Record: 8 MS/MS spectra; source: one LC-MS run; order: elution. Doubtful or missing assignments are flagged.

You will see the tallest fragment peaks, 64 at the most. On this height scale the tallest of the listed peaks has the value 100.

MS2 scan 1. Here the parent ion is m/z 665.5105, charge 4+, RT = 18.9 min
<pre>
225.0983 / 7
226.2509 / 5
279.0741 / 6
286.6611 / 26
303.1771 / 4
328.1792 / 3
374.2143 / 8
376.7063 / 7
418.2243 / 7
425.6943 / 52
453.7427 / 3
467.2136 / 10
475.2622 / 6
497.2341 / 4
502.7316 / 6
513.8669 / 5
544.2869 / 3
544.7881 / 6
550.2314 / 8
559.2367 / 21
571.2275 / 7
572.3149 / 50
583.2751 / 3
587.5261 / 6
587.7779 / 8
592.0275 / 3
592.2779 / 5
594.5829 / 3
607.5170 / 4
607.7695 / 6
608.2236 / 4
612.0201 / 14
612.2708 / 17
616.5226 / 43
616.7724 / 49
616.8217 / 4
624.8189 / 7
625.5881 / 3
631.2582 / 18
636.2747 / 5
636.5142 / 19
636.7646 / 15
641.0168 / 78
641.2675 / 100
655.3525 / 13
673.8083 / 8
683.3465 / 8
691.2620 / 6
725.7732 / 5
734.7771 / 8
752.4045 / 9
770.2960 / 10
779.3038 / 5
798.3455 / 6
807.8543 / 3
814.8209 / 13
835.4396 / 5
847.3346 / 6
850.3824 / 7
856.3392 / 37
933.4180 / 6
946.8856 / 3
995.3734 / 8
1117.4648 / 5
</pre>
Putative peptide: HSHHHHS[Phospho]SSTPSSAAT[Phospho]PT[Phospho]PTAGAR (35%) / HSHHHHSS[Phospho]STPSSAAT[Phospho]PT[Phospho]PTAGAR (25%) / HSHHHHSSST[Phospho]PSSAAT[Phospho]PT[Phospho]PTAGAR (15%) / HSHHHHSSS[Phospho]TPSSAAT[Phospho]PT[Phospho]PTAGAR (15%)
The doubt is over which residue is modified.
Ion assignments for the first candidate:
mz,ion
303.1771,y_3
374.2143,y_4
475.2622,y_5
572.3149,y_6
286.6611,y_6++
850.3824,y_8
425.6943,y_8++
225.0983,b_2
636.2747,b_5
608.2236,b_10++
779.3038,b_14++
814.8209,b_15++
655.3525,y_7-H3PO4
328.1792,y_7-H3PO4++
752.4045,y_8-H3PO4
376.7063,y_8-H3PO4++
933.4180,y_9-H3PO4
467.2136,y_9-H3PO4++
502.7316,y_10-H3PO4++
673.8083,y_14-H3PO4++
1117.4648,b_10-H3PO4
559.2367,b_10-H3PO4++
607.7695,b_11-H3PO4++
691.2620,b_12-H2O++
734.7771,b_13-H2O++
770.2960,b_14-H2O++
856.3392,b_16-H3PO4++
995.3734,b_18-H3PO4++
641.0168,precursor-H3PO4++++
279.0741,T[Phospho]P internal
641.2675,precursor-H3PO4++++ 13C

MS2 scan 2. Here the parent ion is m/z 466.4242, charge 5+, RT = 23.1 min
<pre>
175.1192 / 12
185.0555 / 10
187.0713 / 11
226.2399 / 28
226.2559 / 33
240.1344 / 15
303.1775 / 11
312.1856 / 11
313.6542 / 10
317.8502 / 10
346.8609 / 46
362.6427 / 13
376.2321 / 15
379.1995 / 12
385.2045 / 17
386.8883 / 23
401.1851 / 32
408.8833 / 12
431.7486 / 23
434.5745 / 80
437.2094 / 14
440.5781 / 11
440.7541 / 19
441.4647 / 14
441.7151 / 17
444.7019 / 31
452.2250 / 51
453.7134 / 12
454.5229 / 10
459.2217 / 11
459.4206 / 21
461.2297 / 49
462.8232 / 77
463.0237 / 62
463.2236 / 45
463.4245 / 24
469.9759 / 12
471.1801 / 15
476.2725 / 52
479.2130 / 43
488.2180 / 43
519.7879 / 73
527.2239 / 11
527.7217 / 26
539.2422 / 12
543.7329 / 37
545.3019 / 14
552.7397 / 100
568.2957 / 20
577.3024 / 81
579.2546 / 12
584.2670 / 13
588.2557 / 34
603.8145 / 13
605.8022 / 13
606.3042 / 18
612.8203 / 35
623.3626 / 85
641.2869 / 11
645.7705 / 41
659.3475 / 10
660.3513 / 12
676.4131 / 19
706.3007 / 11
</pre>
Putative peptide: RS[Dehydrated]PEPHDSSEADSAEKPTHIR (70%) / RSPE[Dehydrated]PHDSSEADSAEKPTHIR (15%)
The doubt is over which residue is modified.
Ion assignments for the first candidate:
mz,ion
175.1192,y_1
623.3626,y_5
312.1856,y_5++
376.2321,y_6++
440.7541,y_7++
476.2725,y_8++
317.8502,y_8+++
519.7879,y_9++
346.8609,y_9+++
577.3024,y_10++
385.2045,y_10+++
612.8203,y_11++
408.8833,y_11+++
452.2250,b_4
401.1851,b_7++
444.7019,b_8++
488.2180,b_9++
552.7397,b_10++
588.2557,b_11++
645.7705,b_12++
303.1775,y_5-H2O++
431.7486,y_7-H2O++
568.2957,y_10-H2O++
603.8145,y_11-H2O++
479.2130,b_9-H2O++
543.7329,b_10-H2O++
579.2546,b_11-H2O++
462.8232,precursor-H2O^5
463.0237,precursor-NH3^5
187.0713,AD internal
463.2236,precursor-NH3^5 13C
463.4245,precursor-NH3^5 13C2

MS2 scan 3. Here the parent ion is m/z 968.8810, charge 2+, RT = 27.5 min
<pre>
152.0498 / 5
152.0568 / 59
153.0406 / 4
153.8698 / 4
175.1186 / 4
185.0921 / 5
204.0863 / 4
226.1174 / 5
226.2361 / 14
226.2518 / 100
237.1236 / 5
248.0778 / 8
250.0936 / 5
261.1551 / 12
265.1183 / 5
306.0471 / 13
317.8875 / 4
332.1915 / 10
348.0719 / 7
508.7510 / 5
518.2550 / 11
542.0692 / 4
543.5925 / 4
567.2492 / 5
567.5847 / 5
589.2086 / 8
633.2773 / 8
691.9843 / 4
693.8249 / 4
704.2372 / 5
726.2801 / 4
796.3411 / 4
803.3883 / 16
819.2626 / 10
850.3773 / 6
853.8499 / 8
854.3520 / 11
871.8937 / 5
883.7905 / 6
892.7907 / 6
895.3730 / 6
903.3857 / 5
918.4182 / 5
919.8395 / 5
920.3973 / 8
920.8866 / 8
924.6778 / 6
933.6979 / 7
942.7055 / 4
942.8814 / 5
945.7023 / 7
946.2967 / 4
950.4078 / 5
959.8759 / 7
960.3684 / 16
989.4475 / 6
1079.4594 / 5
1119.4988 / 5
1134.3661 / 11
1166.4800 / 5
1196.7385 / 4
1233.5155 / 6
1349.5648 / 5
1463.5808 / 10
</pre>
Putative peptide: DDDKDDDEADGLDGEAGGK (99%)
PTMs: none; Formula: C74H113N21O40; Cleavages seen: 13 of 18; Protein's organism: Arabidopsis thaliana
Ion assignments:
mz,ion
261.1551,y_3
332.1915,y_4
518.2550,y_6
633.2773,y_7
803.3883,y_9
918.4182,y_10
989.4475,y_11
1233.5155,y_13
1463.5808,y_15
796.3411,y_16++
853.8499,y_17++
589.2086,b_5
704.2372,b_6
819.2626,b_7
1134.3661,b_10
959.8759,precursor-H2O++
960.3684,precursor-NH3++
854.3520,y_17++ 13C

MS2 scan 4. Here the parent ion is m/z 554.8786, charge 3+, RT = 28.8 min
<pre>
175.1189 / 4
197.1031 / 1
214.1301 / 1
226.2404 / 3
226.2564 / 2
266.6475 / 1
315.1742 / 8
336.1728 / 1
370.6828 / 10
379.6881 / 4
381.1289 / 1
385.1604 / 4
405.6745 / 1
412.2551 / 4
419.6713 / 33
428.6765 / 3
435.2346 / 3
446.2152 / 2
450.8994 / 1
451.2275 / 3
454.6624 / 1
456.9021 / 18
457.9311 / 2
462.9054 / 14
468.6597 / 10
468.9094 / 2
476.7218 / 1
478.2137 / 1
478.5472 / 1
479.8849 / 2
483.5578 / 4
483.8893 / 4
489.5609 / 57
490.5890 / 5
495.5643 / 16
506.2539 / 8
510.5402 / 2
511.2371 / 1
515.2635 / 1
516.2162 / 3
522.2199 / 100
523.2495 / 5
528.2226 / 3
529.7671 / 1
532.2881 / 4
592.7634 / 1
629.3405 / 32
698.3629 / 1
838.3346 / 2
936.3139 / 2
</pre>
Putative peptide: GRS[Phospho]YS[Phospho]RS[Phospho]PPPYR (98%)
PTMs: phosphorylation on S3, phosphorylation on S5 and phosphorylation on S7; Formula: C62H98N21O27P3; Cleavages seen: 7 of 11
Ion assignments:
mz,ion
175.1189,y_1
435.2346,y_3
532.2881,y_4
266.6475,y_4++
629.3405,y_5
315.1742,y_5++
476.7218,y_7++
214.1301,b_2
381.1289,b_3
515.2635,y_4-NH3
698.3629,y_6-H3PO4
511.2371,y_8-H3PO4++
592.7634,y_9-H3PO4++
197.1031,b_2-NH3
446.2152,b_4-H3PO4
385.1604,b_6-H3PO4++
936.3139,b_7-H3PO4
468.6597,b_7-H3PO4++
522.2199,precursor-H3PO4+++

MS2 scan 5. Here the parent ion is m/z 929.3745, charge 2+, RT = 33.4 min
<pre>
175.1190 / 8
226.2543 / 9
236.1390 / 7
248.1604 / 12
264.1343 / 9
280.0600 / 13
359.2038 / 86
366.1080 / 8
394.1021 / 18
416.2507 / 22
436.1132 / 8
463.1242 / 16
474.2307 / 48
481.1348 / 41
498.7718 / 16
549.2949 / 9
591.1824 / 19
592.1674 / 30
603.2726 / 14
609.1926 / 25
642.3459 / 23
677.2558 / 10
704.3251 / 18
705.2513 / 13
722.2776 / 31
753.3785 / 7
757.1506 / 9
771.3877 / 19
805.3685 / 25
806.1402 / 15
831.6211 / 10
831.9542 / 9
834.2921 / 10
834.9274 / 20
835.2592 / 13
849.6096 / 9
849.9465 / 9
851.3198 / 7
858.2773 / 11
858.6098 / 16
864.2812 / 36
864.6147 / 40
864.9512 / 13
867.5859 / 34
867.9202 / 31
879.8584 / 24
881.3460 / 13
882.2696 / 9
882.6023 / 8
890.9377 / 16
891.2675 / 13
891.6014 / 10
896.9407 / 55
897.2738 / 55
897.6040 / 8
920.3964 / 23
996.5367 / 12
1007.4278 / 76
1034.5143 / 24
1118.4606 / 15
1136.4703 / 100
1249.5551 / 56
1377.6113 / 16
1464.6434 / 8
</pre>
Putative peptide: C[Trioxidation]QNSQIESDTTEDPSR (85%)
PTMs: trioxidation on C1; Formula: C69H112N22O36S; Cleavages seen: 13 of 15
Ion assignments:
mz,ion
175.1190,y_1
359.2038,y_3
474.2307,y_4
603.2726,y_5
704.3251,y_6
805.3685,y_7
920.3964,y_8
1007.4278,y_9
1136.4703,y_10
1249.5551,y_11
1377.6113,y_12
1464.6434,y_13
280.0600,b_2
394.1021,b_3
481.1348,b_4
609.1926,b_5
722.2776,b_6
851.3198,b_7
1118.4606,y_10-H2O
463.1242,b_4-H2O
591.1824,b_5-H2O
592.1674,b_5-NH3
705.2513,b_6-NH3
834.2921,b_7-NH3
366.1080,a_3

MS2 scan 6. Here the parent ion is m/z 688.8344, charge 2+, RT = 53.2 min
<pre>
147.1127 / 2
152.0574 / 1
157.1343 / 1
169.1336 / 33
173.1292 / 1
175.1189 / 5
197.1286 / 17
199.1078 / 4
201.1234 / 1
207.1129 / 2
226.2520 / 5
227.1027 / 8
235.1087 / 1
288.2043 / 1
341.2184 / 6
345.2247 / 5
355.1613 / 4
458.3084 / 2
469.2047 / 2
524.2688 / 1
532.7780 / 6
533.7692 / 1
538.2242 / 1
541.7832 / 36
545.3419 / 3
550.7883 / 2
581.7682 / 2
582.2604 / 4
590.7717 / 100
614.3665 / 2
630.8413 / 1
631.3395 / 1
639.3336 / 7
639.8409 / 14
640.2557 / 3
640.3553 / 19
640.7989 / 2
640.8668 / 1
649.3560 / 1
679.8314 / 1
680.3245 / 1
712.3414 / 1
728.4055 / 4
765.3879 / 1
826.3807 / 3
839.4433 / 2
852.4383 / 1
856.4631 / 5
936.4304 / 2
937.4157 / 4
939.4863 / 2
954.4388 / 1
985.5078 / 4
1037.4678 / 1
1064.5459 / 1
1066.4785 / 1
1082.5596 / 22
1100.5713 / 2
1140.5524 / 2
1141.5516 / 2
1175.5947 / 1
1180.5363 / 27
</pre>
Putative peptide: PVPEQNS[Phospho]SLGLR (95%)
PTMs: phosphorylation on S7; Formula: C55H94N17O22P; Cleavages seen: 9 of 11; Protein's organism: Arabidopsis thaliana
Ion assignments:
mz,ion
175.1189,y_1
288.2043,y_2
345.2247,y_3
458.3084,y_4
545.3419,y_5
712.3414,y_6
826.3807,y_7
954.4388,y_8
1180.5363,y_10
590.7717,y_10++
197.1286,b_2
614.3665,y_6-H3PO4
728.4055,y_7-H3PO4
856.4631,y_8-H3PO4
936.4304,y_8-H2O
937.4157,y_8-NH3
985.5078,y_9-H3PO4
1082.5596,y_10-H3PO4
541.7832,y_10-H3PO4++
581.7682,y_10-H2O++
582.2604,y_10-NH3++
169.1336,a_2
639.8409,precursor-H3PO4++
679.8314,precursor-H2O++
680.3245,precursor-NH3++
173.1292,SL-CO internal
199.1078,PE-CO internal
201.1234,SL internal
227.1027,PE internal
355.1613,PEQ internal
469.2047,PEQN internal

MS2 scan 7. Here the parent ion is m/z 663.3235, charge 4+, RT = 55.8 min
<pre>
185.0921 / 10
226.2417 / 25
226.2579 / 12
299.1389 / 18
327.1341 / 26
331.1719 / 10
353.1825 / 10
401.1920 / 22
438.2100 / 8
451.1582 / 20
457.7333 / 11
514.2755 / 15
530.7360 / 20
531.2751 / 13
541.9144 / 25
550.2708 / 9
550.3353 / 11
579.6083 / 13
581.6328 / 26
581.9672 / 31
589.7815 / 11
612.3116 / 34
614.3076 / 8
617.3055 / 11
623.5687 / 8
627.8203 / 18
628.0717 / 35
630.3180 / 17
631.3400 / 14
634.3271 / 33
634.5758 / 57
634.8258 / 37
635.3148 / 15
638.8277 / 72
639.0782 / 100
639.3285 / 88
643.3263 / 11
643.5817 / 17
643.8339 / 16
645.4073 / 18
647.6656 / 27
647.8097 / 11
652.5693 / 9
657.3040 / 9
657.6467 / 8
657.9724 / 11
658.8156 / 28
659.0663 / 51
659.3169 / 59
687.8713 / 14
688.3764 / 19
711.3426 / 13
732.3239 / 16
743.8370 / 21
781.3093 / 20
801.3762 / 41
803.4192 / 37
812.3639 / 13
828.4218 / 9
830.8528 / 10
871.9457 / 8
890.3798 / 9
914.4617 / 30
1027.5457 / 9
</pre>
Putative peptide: SSRPTT[Phospho]PTHGSSPIHLLHNFNNR (30%) / SSRPTTPTHGSS[Phospho]PIHLLHNFNNR (20%) / SSRPT[Phospho]TPTHGSSPIHLLHNFNNR (15%) / SSRPTTPT[Phospho]HGSSPIHLLHNFNNR (15%)
The doubt is over which residue is modified.
Ion assignments for the first candidate:
mz,ion
550.2708,y_4
801.3762,y_6
401.1920,y_6++
914.4617,y_7
457.7333,y_7++
1027.5457,y_8
514.2755,y_8++
687.8713,y_11++
803.4192,y_14++
871.9457,y_15++
581.6328,y_15+++
647.6656,y_17+++
331.1719,b_3
743.8370,b_14++
812.3639,b_15++
541.9144,b_15+++
579.6083,b_16+++
617.3055,b_17+++
612.3116,b_6-H3PO4
890.3798,b_8-H2O
589.7815,b_12-H3PO4++
638.8277,precursor-H3PO4++++
658.8156,precursor-H2O++++
659.0663,precursor-NH3++++
581.9672,y_15+++ 13C
639.0782,precursor-H3PO4++++ 13C
639.3285,precursor-H3PO4++++ 13C2
659.3169,precursor-NH3++++ 13C
688.3764,y_11++ 13C

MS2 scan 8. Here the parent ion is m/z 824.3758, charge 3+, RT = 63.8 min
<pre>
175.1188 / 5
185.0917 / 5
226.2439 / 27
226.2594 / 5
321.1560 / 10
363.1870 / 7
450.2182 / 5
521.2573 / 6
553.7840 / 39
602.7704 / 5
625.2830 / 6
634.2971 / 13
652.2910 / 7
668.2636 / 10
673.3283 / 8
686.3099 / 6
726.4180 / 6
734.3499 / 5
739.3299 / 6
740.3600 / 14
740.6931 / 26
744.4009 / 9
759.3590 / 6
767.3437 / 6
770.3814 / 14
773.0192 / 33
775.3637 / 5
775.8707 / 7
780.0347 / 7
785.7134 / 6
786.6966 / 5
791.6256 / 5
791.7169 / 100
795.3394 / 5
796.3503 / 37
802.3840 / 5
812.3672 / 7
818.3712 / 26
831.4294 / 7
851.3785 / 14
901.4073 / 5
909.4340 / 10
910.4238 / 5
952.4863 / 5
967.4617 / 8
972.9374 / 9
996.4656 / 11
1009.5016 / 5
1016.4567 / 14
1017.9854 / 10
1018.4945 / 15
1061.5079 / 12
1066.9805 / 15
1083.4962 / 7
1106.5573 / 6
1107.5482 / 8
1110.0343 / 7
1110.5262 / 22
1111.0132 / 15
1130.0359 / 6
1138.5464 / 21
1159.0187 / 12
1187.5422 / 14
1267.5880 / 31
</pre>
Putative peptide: PGPSTSSRPGLS[Phospho]PSSSIGSMASSEK (99%)
PTMs: phosphorylation on S12; Formula: C97H164N29O42PS; Cleavages seen: 16 of 24
Ion assignments:
mz,ion
363.1870,y_3
450.2182,y_4
521.2573,y_5
652.2910,y_6
739.3299,y_7
796.3503,y_8
909.4340,y_9
996.4656,y_10
1083.4962,y_11
1267.5880,y_13
634.2971,y_13++
851.3785,y_17++
972.9374,y_19++
1016.4567,y_20++
1066.9805,y_21++
1159.0187,y_23++
773.0192,y_23+++
1187.5422,y_24++
770.3814,b_8
602.7704,b_12++
910.4238,b_19++
625.2830,y_13-H2O++
802.3840,y_17-H3PO4++
967.4617,y_20-H3PO4++
1017.9854,y_21-H3PO4++
1061.5079,y_22-H3PO4++
1110.0343,y_23-H3PO4++
1138.5464,y_24-H3PO4++
321.1560,b_4-H2O
1106.5573,b_12-H3PO4
553.7840,b_12-H3PO4++
686.3099,b_14-NH3++
901.4073,b_19-H2O++
791.7169,precursor-H3PO4+++
818.3712,precursor-H2O+++
185.0917,PS internal
1018.4945,y_21-H3PO4++ 13C

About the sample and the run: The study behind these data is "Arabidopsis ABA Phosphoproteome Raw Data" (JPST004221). The sample was obtained from Arabidopsis thaliana. Sample details: strain: Col-0; genotype: wild type; material: shoot; treatment: abscisic acid (ABA); dose: 50 µM; time: 90 min; extract: phosphopeptide enrichment (HAMMOC). Digestion protease: trypsin. Acquisition details: instrument Q Exactive, fragmentation HCD.